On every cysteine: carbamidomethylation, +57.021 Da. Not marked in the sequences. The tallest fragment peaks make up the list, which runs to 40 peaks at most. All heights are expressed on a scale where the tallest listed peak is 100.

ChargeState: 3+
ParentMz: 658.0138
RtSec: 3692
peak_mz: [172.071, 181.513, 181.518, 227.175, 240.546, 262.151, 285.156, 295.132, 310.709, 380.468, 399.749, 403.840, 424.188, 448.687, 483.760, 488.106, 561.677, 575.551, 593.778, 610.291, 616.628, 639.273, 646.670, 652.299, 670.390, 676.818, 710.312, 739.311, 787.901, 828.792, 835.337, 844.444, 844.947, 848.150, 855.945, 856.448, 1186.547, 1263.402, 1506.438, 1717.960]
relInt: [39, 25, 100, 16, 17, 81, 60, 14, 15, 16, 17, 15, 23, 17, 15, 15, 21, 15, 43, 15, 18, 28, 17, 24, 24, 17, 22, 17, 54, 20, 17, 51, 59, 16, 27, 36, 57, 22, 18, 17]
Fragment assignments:
- y2 +SR, 262.151
- y5 +FDD, 639.273
- y6 +A, 710.312
- y7^2 +H, 424.188
- y10 +PLE, 1186.547
- y10^2, 593.778
- y13^2 +LFK, 787.901
- y14^2 +L, 844.444
- b2 +NG, 172.071
- b3 +L, 285.156
- b15^2, 855.945
- internal LL, 227.175
- y14^2+i, 844.947
- b15^2+i, 856.448
Rank 1: NGLLLFKPLEHAFDDSR
Confidence: almost certain, 99%
Modified residues: none; Chemical formula: C90H138N24O26; Precursor mass error: -0.9 ppm; Intensity explained: 52%; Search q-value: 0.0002; Protein match: HNH nuclease domain-containing protein (CHLRE_12g491250v5, A8ILS7); Measured neutral mass: 1971.020 Da; Order not shown by the fragments: N1-G2, L5-K7, P8-E10, F13-D15, S16-R17

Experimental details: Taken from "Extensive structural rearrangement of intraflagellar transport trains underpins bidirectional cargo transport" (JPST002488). Sample species: Chlamydomonas reinhardtii. The peptides come from proteins digested with trypsin. Instrument: Orbitrap Eclipse.